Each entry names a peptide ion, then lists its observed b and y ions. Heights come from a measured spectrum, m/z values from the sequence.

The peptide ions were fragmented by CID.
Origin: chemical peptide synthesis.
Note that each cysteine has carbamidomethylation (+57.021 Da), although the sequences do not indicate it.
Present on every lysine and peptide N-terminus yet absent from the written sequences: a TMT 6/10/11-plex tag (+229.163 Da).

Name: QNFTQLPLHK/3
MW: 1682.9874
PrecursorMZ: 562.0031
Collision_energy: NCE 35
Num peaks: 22
257.1710 440 y2^2
313.7130 60 y3^2
358.2288 30 b1
362.2394 460 y4^2
376.2757 440 y1
418.7814 130 y5^2
472.2717 120 b2
482.8107 20 y6^2
513.3347 549 y2
533.3345 40 y7^2
606.8687 20 y8^2
619.3401 190 b3
626.4187 170 y3
654.8668 160 b9^2
663.8902 110 y9^2
720.3878 90 b4
723.4715 999 y4
836.5555 50 y5
848.4464 549 b5
961.5305 559 b6
964.6141 10 y6
1171.6672 80 b8

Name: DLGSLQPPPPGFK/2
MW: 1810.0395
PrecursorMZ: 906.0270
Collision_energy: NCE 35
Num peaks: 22
345.1971 40 b1
376.2757 30 y1
458.2812 30 b2
484.7920 20 y7^2
515.3027 30 b3
523.3442 10 y2
580.3656 30 y3
602.3347 80 b4
677.4184 80 y4
715.4188 140 b5
733.9321 20 y12^2
774.4711 360 y5
843.4774 999 b6
871.5239 200 y6
940.5301 50 b7
968.5767 919 y7
1037.5829 20 b8
1096.6353 20 y8
1209.7194 10 y9
1353.7728 20 y11
1435.7783 10 b12
1466.8568 10 y12

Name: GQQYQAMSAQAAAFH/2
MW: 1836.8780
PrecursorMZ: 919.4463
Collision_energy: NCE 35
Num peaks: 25
287.1917 32 b1
303.1452 242 y2
374.1823 193 y3
415.2502 97 b2
445.2194 177 y4
516.2565 145 y5
543.3088 209 b3
644.3151 64 y6
706.3721 226 b4
715.3522 177 y7
776.3541 32 y14^2
802.3842 209 y8
834.4307 693 b5
933.4247 129 y9
1004.4619 193 y10
1036.5083 660 b7
1123.5404 370 b8
1132.5204 32 y11
1194.5775 435 b9
1295.5837 81 y12
1322.6361 435 b10
1393.6732 370 b11
1464.7103 500 b12
1535.7474 725 b13
1682.8158 999 b14

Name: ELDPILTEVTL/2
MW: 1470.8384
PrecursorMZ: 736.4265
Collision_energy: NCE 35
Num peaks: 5
562.3083 999 y5
587.3238 125 b3
910.5447 250 b6
1011.5924 125 b7
1239.7034 125 b9

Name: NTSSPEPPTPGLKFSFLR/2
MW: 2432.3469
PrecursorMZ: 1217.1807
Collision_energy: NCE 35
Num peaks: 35
445.2608 40 b2
522.3035 20 y4
532.2928 60 b3
619.3249 180 b4
669.3719 20 y5
697.9215 20 y10^2
746.4479 20 y11^2
794.9742 180 y12^2
845.4202 559 b6
908.0220 30 y14^2
942.4730 30 b7
951.5380 40 y15^2
956.5327 10 b14^2
995.0540 30 y16^2
1000.0486 30 b15^2
1026.6298 50 y6
1045.5778 40 y17^2
1073.5829 30 b16^2
1130.1249 60 b17^2
1139.7139 150 y7
1140.5735 170 b9
1196.7354 70 y8
1237.6262 10 b10
1293.7881 270 y9
1294.6477 110 b11
1394.8357 50 y10
1407.7317 30 b12
1491.8885 40 y11
1588.9413 999 y12
1717.9839 30 y13
1764.9896 20 b13
1815.0366 280 y14
1902.0686 40 y15
1912.0580 20 b14
1989.1007 50 y16

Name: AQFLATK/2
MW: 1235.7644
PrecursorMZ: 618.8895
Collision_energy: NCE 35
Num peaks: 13
301.2073 380 b1
376.2757 360 y1
429.2659 519 b2
468.7894 10 y6^2
477.3234 500 y2
548.3605 999 y3
576.3343 569 b3
661.4446 639 y4
689.4184 569 b4
760.4555 380 b5
808.5130 549 y5
861.5032 190 b6
936.5716 400 y6

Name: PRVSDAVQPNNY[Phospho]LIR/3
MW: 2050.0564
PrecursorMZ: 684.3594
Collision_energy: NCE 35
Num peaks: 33
242.1657 10 b2^2
288.2030 30 y2
335.2159 20 b4^2
392.7294 559 b5^2
401.2871 40 y3
428.2479 160 b6^2
436.7049 30 y6^2
477.7821 370 b7^2
483.3241 20 b2
485.2313 549 y7^2
541.8114 999 b8^2
549.2606 10 y8^2
582.3925 20 b3
590.3378 30 b9^2
598.7948 20 y9^2
634.3134 30 y10^2
644.3167 120 y4
647.3593 70 b10^2
669.4245 50 b4
704.3807 40 b11^2
758.3597 90 y5
784.4515 70 b5
825.8956 60 b12^2
855.4886 150 b6
862.9276 10 y14^2
872.4026 100 y6
882.4376 90 b13^2
938.9796 70 b14^2
954.5570 290 b7
969.4554 859 y7
1082.6156 330 b8
1196.5824 10 y9
1267.6195 90 y10

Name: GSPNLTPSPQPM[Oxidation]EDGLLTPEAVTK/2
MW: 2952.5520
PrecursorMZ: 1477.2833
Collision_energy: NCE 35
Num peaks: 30
477.3234 100 y2
576.3918 67 y3
585.3194 100 b4
647.4290 111 y4
698.4034 222 b5
776.4716 22 y5
799.4511 599 b6
873.5243 799 y6
974.5720 300 y7
983.5359 222 b8
986.0189 33 y16^2
1078.0613 44 y18^2
1080.5887 22 b9
1087.6560 189 y8
1128.5852 22 y19^2
1200.7401 55 y9
1208.6472 411 b10
1257.7616 999 y10
1290.6750 78 y22^2
1334.1910 22 y23^2
1372.7885 122 y11
1452.7355 22 b12
1501.8311 44 y12
1581.7781 44 b13
1696.8049 344 b14
1745.9193 189 y14
1753.8264 11 b15
1866.9105 44 b16
1971.0306 111 y16
1979.9945 89 b17

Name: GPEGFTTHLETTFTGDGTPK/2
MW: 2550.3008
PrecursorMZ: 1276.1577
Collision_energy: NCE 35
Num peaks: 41
376.2757 120 y1
473.3285 759 y2
513.2870 190 b3
570.3085 90 b4
574.3762 30 y3
631.3976 999 y4
649.8326 20 b10^2
691.8537 20 y11^2
700.3564 10 b11^2
717.3769 140 b5
746.4246 40 y5
748.3957 80 y12^2
803.4460 170 y6
818.4246 130 b6
903.4490 20 b15^2
904.4937 170 y7
917.9728 10 y15^2
919.4723 160 b7
960.9625 30 b16^2
989.4732 20 b17^2
1020.0178 50 y17^2
1039.9971 50 b18^2
1051.5621 160 y8
1056.5311 330 b8
1133.0654 130 y19^2
1152.6099 160 y9
1169.6152 280 b9
1253.6575 340 y10
1298.6578 240 b10
1382.7001 250 y11
1399.7056 50 b11
1495.7842 150 y12
1500.7532 40 b12
1632.8430 140 y13
1647.8217 60 b13
1733.8907 70 y14
1748.8693 50 b14
1805.8907 20 b15
1834.9385 50 y15
1920.9177 699 b16
1977.9392 20 b17